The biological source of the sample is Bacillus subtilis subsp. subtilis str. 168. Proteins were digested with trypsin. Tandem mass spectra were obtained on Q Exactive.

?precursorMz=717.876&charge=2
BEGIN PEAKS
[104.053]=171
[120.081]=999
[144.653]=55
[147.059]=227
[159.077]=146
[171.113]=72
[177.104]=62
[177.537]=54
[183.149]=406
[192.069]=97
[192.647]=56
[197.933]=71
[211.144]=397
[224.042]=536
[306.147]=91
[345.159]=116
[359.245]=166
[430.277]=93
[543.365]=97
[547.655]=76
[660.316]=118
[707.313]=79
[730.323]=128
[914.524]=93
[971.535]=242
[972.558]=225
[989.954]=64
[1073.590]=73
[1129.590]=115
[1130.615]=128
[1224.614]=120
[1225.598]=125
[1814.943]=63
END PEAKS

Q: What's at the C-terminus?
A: Residue: arginine (R).

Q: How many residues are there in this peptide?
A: Its length is 14 residues.

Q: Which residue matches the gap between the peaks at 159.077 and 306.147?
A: The observed gap, 147.070, agrees with the residue mass of phenylalanine (F), 147.068.

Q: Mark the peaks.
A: 359.245 = y_3; 430.277 = y_4; 543.365 = y_5; 914.524 = y_8; 971.535 = y_9; 1129.590 = y_11; 159.077 = b_2; 306.147 = b_3; 345.159 = b_4-H2O; 120.081 = Imm-F

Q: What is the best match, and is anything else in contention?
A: TGFGTGGWQLAALR
Certainty: high, 99%
Next best: nothing close

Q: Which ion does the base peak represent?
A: The identity of the m/z 120.081 peak is Imm-F: the immonium ion of phenylalanine.

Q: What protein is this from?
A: GMP reductase (guaC, O05269), residues 181 to 194.